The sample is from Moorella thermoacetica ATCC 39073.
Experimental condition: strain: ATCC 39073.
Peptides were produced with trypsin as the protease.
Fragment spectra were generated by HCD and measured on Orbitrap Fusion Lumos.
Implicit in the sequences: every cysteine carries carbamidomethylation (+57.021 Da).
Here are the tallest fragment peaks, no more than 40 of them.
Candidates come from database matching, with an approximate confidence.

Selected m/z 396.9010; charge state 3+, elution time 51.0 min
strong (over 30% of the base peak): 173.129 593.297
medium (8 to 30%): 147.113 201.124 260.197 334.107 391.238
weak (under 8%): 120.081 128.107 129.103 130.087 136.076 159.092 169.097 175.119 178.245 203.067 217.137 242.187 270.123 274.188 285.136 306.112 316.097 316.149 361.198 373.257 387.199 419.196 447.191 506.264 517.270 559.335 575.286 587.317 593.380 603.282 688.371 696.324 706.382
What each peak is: 175.119 y(1)+ +R | 274.188 y(2)+ +V | 373.257 y(3)+ +V | 559.335 y(4)+ +W | 120.081 b(3)-H2O++ | 169.097 b(4)-NH3++ | 136.076 immonium Y | 159.092 immonium W
Proposed peptide: AGKPYLWVVR
Confidence: 90%
PTMs: none | Chemical formula: C58H89N15O12 | Calculated mass: 1187.6815 Da | Share of listed intensity explained: 6%
Likely interfering peptide: SLSDMLK, charge 2, m/z 397.21; its peaks: 147.113 y(1)+ | 201.124 b(2)+ | 260.197 y(2)+ | 391.238 y(3)+ | 506.264 y(4)+ | 593.297 y(5)+ | 706.382 y(6)+